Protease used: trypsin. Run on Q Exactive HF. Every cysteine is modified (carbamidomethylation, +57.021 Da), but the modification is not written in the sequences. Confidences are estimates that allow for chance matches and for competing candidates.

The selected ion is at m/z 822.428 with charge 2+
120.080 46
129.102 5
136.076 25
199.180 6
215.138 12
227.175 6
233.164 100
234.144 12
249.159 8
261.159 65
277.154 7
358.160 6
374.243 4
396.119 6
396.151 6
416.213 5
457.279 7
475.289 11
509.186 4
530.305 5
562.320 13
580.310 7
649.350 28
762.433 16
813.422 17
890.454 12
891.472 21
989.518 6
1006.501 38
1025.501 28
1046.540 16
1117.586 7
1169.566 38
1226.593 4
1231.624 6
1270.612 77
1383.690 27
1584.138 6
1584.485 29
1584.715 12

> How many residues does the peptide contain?
14 amino acid residues.

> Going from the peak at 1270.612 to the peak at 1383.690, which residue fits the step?
The residue matching the gap of 113.078 is leucine or isoleucine (L/I), residue mass 113.084.

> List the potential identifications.
FIITYDELSSQISK
Reliability: secure

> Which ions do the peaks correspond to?
233.164 a2, 1270.612 y11, 261.159 b2, 120.080 immonium F, 1006.501 y9, 1169.566 b10, 649.350 y6, 1383.690 y12, 136.076 immonium Y, 891.472 y8, 813.422 precursor-H2O++, 762.433 y7, 562.320 y5, 215.138 internal-IT, 234.144 y2, 475.289 b4, 457.279 b4-H2O, 227.175 internal-II, 358.160 internal-DEL, 199.180 internal-II-CO, 129.102 y1-H2O, 416.213 internal-LSSQ, 509.186 internal-TYDE, 374.243 b3

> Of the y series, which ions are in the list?
y2, y5, y6, y7, y8, y9, y11 and y12.

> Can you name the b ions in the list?
b2, b3, b4 and b10.

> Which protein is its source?
Rhodanese domain-containing protein (G4V9X4), residues 70 to 83.